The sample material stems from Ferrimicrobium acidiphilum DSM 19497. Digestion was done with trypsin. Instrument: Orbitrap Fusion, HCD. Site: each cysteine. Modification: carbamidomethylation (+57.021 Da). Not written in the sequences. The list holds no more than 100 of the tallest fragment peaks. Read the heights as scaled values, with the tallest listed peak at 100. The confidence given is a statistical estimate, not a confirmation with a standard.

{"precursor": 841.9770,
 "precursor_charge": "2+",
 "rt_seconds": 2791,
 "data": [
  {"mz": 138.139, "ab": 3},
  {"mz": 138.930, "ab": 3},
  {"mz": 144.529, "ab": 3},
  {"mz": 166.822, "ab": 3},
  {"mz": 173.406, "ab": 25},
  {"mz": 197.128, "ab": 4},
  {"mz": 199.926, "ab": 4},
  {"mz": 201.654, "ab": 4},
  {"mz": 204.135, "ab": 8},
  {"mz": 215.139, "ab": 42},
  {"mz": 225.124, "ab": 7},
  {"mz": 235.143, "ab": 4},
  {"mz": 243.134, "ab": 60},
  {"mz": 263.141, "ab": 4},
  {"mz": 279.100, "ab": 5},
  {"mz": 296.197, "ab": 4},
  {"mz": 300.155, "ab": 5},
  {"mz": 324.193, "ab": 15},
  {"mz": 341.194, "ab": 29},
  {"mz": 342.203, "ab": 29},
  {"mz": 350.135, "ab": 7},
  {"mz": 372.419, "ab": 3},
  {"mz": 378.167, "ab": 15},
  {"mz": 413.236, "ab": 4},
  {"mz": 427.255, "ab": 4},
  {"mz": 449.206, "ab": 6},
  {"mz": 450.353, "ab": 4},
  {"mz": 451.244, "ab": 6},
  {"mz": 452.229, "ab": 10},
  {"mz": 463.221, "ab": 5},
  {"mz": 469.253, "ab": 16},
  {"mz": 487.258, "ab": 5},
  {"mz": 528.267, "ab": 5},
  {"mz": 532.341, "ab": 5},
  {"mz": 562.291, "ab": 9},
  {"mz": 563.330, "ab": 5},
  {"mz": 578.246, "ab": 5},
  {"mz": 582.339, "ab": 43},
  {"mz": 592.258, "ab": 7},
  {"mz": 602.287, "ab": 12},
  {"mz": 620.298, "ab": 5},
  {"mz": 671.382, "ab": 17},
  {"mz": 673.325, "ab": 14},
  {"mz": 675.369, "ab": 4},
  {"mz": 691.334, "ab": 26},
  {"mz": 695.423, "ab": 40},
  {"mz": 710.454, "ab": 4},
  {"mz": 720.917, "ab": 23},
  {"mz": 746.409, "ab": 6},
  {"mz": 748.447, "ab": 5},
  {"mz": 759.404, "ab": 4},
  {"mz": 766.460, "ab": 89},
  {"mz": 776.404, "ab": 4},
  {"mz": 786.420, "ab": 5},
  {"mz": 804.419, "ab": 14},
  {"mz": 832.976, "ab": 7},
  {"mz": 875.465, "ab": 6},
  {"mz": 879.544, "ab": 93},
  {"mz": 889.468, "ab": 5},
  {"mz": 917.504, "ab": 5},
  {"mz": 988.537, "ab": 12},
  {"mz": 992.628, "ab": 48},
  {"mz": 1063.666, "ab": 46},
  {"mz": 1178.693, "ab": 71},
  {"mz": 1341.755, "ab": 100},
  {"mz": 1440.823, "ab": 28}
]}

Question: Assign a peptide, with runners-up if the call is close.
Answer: EIVYDALLAILQHGK (confidence 99%)

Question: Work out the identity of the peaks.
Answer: 204.135 = y2, 215.139 = a2, 225.124 = b2-H2O, 235.143 = internal-VY-CO, 243.134 = b2, 263.141 = internal-VY, 279.100 = internal-YD, 300.155 = internal-DAL, 324.193 = b3-H2O, 341.194 = y3, 342.203 = b3, 350.135 = internal-YDA, 378.167 = internal-VYD, 449.206 = internal-VYDA, 451.244 = y4-H2O, 452.229 = y4-NH3, 463.221 = internal-YDAL, 469.253 = y4, 487.258 = b4-H2O, 532.341 = y10++, 582.339 = y5, 602.287 = b5-H2O, 620.298 = b5, 671.382 = y12++, 673.325 = b6-H2O, 691.334 = b6, 695.423 = y6, 720.917 = y13++, 766.460 = y7, 804.419 = b7, 832.976 = parent-H2O++, 879.544 = y8, 917.504 = b8, 988.537 = b9, 992.628 = y9, 1063.666 = y10, 1178.693 = y11, 1341.755 = y12, 1440.823 = y13

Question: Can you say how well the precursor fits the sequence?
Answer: Calc. m/z 841.9774, error -0.5 ppm.

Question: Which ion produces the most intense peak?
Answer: m/z 1341.755 is labelled y12, which refers to the last 12 residues (YDALLAILQHGK), charge 1+.

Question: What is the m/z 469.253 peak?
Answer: Peak at m/z 469.253, assigned y4: the last 4 residues (QHGK), charge 1+.

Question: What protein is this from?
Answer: Galactose-1-phosphate uridylyltransferase (FEAC_00740, A0A0D8FYY5), residues 125 to 139.